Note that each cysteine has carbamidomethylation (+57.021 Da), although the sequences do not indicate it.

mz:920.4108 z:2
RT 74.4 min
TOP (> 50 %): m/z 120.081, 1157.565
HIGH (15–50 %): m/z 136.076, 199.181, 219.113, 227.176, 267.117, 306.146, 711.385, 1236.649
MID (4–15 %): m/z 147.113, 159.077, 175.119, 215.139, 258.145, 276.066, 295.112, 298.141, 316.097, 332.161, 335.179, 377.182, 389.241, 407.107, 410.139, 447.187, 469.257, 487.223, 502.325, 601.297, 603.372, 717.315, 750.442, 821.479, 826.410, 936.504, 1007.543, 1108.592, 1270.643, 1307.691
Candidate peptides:
1. YMDCLPAYDLEFFR: 99%
Modified residues: only the fixed ones
Share of listed intensity explained: 51%
Neutral mass: 1838.807 Da
Peak assignments:
y1: 175.119
y3: 469.257
y5: 711.385
y6: 826.410
y9: 1157.565
y10: 1270.643
b2: 295.112
b3: 410.139
a2: 267.117
internal-DC: 276.066
internal-PAY: 332.161
internal-MDC: 407.107
internal-PAYD: 447.187
F immonium: 120.081
Y immonium: 136.076
Likely co-fragmented peptide: IITGFAGATADAFTLLEK/2 at m/z 920.00, with y1 147.113, b2 227.176, y3 389.241, y4 502.325, y5 603.372, y6 750.442, y7 821.479, y8 936.504, y9 1007.543, y10 1108.592, y12 1236.649, y13 1307.691

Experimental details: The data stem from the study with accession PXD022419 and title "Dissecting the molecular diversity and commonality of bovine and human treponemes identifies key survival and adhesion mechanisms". Experimental condition: material: cell pellet. The proteins had been digested by trypsin. Which instrument? Q Exactive.